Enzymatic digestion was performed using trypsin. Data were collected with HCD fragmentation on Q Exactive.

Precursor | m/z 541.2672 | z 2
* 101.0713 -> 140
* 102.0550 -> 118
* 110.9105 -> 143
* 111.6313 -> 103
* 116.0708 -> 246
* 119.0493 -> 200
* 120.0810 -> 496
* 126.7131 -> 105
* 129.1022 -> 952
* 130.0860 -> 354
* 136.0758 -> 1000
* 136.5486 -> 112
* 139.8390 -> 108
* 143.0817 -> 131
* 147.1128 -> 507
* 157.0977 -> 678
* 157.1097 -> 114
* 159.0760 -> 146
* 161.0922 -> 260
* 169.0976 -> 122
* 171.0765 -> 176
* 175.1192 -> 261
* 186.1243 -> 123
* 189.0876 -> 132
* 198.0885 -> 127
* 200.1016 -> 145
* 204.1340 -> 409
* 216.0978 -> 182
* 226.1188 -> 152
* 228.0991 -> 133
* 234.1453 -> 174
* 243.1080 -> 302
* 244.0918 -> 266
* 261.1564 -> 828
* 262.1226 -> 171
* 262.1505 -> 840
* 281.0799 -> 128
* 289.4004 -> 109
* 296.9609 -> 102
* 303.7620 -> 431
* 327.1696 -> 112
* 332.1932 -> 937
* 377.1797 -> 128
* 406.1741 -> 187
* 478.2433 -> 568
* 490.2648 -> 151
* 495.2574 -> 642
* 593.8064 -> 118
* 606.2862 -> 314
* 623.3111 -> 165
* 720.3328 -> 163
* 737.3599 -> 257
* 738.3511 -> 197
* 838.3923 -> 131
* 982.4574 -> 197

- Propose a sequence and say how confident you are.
  - VGSTNQYAGGK (firm, 99%)

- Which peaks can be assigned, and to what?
    101.0713 imm. Q
  129.1022 a2
  130.0860 y1-NH3
  136.0758 imm. Y
  147.1128 y1
  157.0977 b2
  161.0922 ST-CO internal
  171.0765 ST-H2O internal
  186.1243 y2-H2O
  189.0876 ST internal
  198.0885 TN-H2O internal
  204.1340 y2
  216.0978 TN internal
  226.1188 b3-H2O
  243.1080 NQ internal
  261.1564 y3
  327.1696 b4-H2O
  332.1932 y4
  406.1741 NQY internal
  495.2574 y5
  606.2862 y6-NH3
  623.3111 y6
  720.3328 y7-NH3
  737.3599 y7
  982.4574 y10

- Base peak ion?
  m/z 136.0758 is imm. Y: the immonium ion of tyrosine.

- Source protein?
  trypsin (sphe, Q9VXC8), residues 84 to 94.

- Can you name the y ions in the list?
  y1, y2, y3, y4, y5, y6, y7 and y10.

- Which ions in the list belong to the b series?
  b2.